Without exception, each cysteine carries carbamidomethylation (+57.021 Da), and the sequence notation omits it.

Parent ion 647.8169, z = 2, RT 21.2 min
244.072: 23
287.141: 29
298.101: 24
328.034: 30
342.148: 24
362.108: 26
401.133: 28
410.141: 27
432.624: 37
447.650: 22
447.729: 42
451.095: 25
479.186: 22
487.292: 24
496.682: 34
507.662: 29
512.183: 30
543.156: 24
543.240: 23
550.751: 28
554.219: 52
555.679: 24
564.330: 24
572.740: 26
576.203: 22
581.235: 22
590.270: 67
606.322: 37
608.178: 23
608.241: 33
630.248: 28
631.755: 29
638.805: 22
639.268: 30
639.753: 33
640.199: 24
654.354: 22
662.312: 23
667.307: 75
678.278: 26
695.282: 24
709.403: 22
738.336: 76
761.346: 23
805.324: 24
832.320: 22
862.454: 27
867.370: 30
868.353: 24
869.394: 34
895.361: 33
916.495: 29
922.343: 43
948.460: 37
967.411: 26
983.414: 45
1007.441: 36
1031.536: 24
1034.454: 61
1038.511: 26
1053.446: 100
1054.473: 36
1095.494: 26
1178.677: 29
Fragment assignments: {"precursor-H2O++": 638.805, "y6+": 667.307, "y7+": 738.336, "y8+": 867.370, "y10+": 1053.446}
Candidates:
1) LKADEAGPHDEL (strong)
Molecular formula: C55H87N15O21 | Intensity explained: 15% | Cleavages seen: 4 of 11 | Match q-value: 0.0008 | From protein: peptidylprolyl isomerase (LOC113062090, A0A6P6LSF2) | Position in protein: 554-565 | Neutral mass: 1293.619 Da | Residues the ladder does not order: L1-K2, A3-D4, G7-L12

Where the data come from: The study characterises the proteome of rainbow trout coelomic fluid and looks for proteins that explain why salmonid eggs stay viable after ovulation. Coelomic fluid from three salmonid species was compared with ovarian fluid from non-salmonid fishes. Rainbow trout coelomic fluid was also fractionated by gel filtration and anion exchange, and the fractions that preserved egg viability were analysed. The protease here was trypsin. Instrument of acquisition: timsTOF Pro.